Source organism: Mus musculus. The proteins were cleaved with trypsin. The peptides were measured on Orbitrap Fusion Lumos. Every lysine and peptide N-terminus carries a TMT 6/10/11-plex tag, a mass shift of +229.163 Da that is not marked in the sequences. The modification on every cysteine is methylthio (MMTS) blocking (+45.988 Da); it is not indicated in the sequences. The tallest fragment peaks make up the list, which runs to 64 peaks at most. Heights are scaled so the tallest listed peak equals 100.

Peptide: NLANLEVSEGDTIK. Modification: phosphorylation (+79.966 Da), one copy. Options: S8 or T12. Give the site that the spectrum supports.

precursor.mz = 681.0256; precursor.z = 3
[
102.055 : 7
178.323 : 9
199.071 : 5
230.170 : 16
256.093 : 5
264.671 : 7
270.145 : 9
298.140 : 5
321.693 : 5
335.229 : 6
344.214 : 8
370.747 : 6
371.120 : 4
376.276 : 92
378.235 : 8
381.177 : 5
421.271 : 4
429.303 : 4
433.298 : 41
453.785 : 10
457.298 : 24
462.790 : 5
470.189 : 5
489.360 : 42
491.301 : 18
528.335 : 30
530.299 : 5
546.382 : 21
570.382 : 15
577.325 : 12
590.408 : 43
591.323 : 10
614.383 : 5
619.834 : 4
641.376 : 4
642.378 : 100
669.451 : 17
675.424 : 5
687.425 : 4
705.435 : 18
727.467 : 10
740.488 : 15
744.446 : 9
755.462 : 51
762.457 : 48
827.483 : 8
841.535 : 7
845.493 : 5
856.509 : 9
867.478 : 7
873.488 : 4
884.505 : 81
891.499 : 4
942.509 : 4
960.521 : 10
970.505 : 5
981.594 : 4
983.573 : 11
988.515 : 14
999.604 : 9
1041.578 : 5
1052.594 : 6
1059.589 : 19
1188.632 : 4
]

The site is S8, and the peptide is written NLANLEVS[Phospho]EGDTIK. Supporting ion data: y3 at 590.408, y4 at 705.435 and y5 at 762.457. Fit: S8, not T12.

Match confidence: 99%
Ion assignments: imm(E) = 102.055, tag ion = 230.170, b1 = 344.214, y1 = 376.276, a2 = 429.303, b2 = 457.298, y2 = 489.360, b3 = 528.335, y8-H3PO4^2+ = 530.299, y3 = 590.408, a4 = 614.383, b4 = 642.378, y4-H2O = 687.425, y4 = 705.435, a5 = 727.467, y5-H2O = 744.446, b5 = 755.462, y5 = 762.457, a6 = 856.509, b6-NH3 = 867.478, y6-H2O = 873.488, b6 = 884.505, y6 = 891.499, y7-H3PO4 = 960.521, b7 = 983.573, b8-H3PO4 = 1052.594, y8-H3PO4 = 1059.589, y9-H3PO4 = 1188.632